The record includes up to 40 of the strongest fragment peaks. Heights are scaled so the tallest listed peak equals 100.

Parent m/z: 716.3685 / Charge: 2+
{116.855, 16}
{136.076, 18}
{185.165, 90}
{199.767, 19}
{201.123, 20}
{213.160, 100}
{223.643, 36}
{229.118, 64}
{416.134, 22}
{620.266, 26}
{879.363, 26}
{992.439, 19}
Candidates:
1. LVLNIC(cam)VGESGDR [0.90]
Modifications: carbamidomethylation on C6; Molecular formula: C59H102N18O21S; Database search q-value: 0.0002; Species: Sordaria macrospora
Interpreted peaks:
185.17,a2+
213.16,b2+
620.27,y6+
879.36,y8+
992.44,y9+

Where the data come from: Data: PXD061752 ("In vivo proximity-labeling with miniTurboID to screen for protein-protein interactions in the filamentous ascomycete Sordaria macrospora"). The analysed material came from Sordaria macrospora. Sample conditions: material: mycelium, biotin affinity-enriched proteins; medium: Biomalt maize medium. Digest: trypsin. Analysis was carried out on Q Exactive HF. Fragment m/z values are singly charged equivalents where a charge could be assigned, and as recorded otherwise.